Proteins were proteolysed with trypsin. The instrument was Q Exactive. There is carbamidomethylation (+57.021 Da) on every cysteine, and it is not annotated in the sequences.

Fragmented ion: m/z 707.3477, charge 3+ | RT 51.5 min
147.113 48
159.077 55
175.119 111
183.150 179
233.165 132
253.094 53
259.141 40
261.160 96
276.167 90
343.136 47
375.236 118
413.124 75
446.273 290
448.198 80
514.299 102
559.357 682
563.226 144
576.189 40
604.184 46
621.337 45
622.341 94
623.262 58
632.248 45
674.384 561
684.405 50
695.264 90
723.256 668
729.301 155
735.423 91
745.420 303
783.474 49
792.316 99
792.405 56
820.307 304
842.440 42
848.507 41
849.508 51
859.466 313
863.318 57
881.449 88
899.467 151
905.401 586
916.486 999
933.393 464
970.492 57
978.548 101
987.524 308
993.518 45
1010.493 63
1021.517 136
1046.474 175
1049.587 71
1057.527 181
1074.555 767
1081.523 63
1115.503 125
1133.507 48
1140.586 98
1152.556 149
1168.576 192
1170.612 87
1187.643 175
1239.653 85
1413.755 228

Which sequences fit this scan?
FYHDCPILSAGNADLAVTR (99%)

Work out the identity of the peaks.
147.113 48 ?
159.077 55 int. SA
175.119 111 y1
183.150 179 ?
233.165 132 ?
253.094 53 int. HD
259.141 40 y2-NH3
261.160 96 ?
276.167 90 y2
343.136 47 ?
375.236 118 y3
413.124 75 int. HDC
446.273 290 y4
448.198 80 b3
514.299 102 ?
559.357 682 y5
563.226 144 b4
576.189 40 int. YHDC
604.184 46 ?
621.337 45 ?
622.341 94 ?
623.262 58 ?
632.248 45 ?
674.384 561 y6
684.405 50 ?
695.264 90 a5
723.256 668 b5
729.301 155 ?
735.423 91 ?
745.420 303 y7
783.474 49 ?
792.316 99 a6
792.405 56 ?
820.307 304 b6
842.440 42 y8-NH3
848.507 41 ?
849.508 51 ?
859.466 313 y8
863.318 57 ?
881.449 88 ?
899.467 151 y9-NH3
905.401 586 a7
916.486 999 y9
933.393 464 b7
970.492 57 y10-NH3
978.548 101 ?
987.524 308 y10
993.518 45 ?
1010.493 63 ?
1021.517 136 ?
1046.474 175 b8
1049.587 71 ?
1057.527 181 y11-NH3
1074.555 767 y11
1081.523 63 ?
1115.503 125 b9-H2O
1133.507 48 b9
1140.586 98 ?
1152.556 149 ?
1168.576 192 ?
1170.612 87 y12-NH3
1187.643 175 y12
1239.653 85 ?
1413.755 228 ?

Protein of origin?
Arginine--tRNA ligase (argS, A0AAE6IVN8, Treponema phagedenis), residues 546 to 564.

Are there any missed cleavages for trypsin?
No, none.

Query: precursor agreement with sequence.
The computed m/z is 707.3458; the error is therefore +2.6 ppm.

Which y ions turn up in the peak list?
y1, y2, y3, y4, y5, y6, y7, y8, y9, y10, y11 and y12.